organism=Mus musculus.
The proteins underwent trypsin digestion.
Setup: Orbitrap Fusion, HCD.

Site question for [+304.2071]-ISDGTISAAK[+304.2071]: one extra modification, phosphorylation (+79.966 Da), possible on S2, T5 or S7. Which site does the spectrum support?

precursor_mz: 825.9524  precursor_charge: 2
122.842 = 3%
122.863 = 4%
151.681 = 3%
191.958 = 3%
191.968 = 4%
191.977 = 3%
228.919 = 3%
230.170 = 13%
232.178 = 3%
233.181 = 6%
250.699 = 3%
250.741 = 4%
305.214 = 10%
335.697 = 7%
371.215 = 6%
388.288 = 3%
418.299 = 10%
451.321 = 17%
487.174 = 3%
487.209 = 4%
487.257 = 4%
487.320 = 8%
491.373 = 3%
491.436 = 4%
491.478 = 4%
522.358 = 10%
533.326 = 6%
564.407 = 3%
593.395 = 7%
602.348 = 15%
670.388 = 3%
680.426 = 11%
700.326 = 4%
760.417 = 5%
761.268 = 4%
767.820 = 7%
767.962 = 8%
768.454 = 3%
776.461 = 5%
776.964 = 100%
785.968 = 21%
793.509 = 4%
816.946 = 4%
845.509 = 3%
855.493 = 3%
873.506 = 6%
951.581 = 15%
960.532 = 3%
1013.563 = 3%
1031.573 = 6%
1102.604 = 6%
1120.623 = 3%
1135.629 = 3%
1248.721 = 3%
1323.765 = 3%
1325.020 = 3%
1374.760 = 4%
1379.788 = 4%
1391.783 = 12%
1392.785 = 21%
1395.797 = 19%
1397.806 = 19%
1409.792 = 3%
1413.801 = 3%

When tested against b3 at 700.326 and y7 at 951.581, the placement at S2 holds and the placement at T5 does not. A fit to y4 at 680.426, y5 at 793.509 and y7 at 951.581 is obtained with S2 and not with S7. Modification site S2, peptide [+304.2071]-IS[+79.9663]DGTISAAK[+304.2071].

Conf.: 99%
Annotation: 776.96: p-H3PO4++, 451.32: y1, 951.58: y7, 602.35: b3-H3PO4, 680.43: y4, 305.21: tag ion, 418.30: b1, 522.36: y2, 487.32: b2-H3PO4, 593.40: y3, 1102.60: b9-H3PO4, 873.51: b6-H3PO4, 1031.57: b8-H3PO4, 760.42: b5-H3PO4, 816.95: p-H2O++, 793.51: y5, 700.33: b3, 1135.63: y9-H3PO4, 960.53: b7-H3PO4